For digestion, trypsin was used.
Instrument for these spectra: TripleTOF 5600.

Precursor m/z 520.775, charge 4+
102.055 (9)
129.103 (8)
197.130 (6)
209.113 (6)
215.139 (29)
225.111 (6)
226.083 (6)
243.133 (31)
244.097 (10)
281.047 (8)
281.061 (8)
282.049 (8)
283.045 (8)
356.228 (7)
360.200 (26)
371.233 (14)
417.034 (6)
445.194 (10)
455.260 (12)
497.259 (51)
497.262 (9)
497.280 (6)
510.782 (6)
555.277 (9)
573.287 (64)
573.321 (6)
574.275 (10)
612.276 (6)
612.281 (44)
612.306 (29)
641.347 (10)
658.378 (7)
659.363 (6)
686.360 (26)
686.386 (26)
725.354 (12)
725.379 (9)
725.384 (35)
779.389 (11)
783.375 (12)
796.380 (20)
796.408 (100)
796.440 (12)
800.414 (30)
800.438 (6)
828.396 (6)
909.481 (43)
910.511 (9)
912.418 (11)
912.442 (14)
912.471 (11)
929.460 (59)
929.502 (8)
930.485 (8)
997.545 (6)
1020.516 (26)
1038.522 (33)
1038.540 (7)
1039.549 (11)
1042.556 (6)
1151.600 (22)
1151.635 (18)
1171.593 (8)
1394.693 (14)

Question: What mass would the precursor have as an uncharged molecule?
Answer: 2079.071 Da, obtained as 4 × (m/z − 1.00728).

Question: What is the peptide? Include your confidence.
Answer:
1. KLESDINELEIALDHANR: 99%

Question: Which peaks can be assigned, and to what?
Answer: E immonium (102.055) | int. LE-CO (215.139) | int. LE (243.133) | y3 (360.200) | b3 (371.233) | int. LESD (445.194) | y4 (497.259) | b5-H2O (555.277) | b5 (573.287) | y5 (612.281) | a6 (658.378) | b6 (686.360) | y6 (725.379) | y7-NH3 (779.389) | b7-NH3 (783.375) | y7 (796.408) | b7 (800.414) | y8 (909.481) | b8-NH3 (912.442) | b8 (929.460) | y9-H2O (1020.516) | y9 (1038.540) | b9 (1042.556) | y10 (1151.600) | b10 (1171.593) | y12 (1394.693)